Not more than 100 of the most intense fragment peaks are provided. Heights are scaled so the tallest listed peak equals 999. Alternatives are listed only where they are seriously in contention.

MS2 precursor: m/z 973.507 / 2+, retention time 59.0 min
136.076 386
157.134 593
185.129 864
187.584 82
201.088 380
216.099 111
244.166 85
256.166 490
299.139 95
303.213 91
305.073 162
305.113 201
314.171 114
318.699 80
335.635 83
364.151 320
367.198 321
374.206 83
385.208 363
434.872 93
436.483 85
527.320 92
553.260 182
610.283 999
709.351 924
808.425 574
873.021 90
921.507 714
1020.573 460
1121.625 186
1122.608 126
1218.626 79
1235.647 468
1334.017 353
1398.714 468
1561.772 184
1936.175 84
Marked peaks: {"367.198": "y(3) +GYK", "553.260": "y(5) +GE", "610.283": "y(6) +G", "709.351": "y(7) +V", "808.425": "y(8) +V", "921.507": "y(9) +L", "1020.573": "y(10) +V", "1121.625": "y(11) +T", "1235.647": "y(12) +N", "1398.714": "y(13) +Y", "1561.772": "y(14) +Y", "185.129": "b(2) +AL", "256.166": "b(3) +A", "385.208": "b(4) +E", "1218.626": "y(12)-NH3", "157.134": "a(2)", "201.088": "int(AE)", "216.099": "int(NT)", "314.171": "int(LAE)", "364.151": "int(AEY)", "136.076": "Y immonium"}
Possible sequences:
  ALAEYYNTVLVVGGEGYK - 0.90
Calculated mass: 1944.9833 Da | Intensity explained: 83% | Bond coverage: 13 of 17 | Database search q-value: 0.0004 | Source protein: HAD-superfamily hydrolase (SMACR_05609, A0A8S8ZQK8) | Species: Sordaria macrospora | Residues the ladder does not order: A1-L2, G14-E15, G16-K18

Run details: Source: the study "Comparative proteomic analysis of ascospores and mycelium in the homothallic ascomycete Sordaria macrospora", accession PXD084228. The sample comes from Sordaria macrospora. Sample conditions: genotype: wild type; medium: SWG medium. Digestion of the proteins employed trypsin. MS/MS on Q Exactive HF, fragmentation by HCD.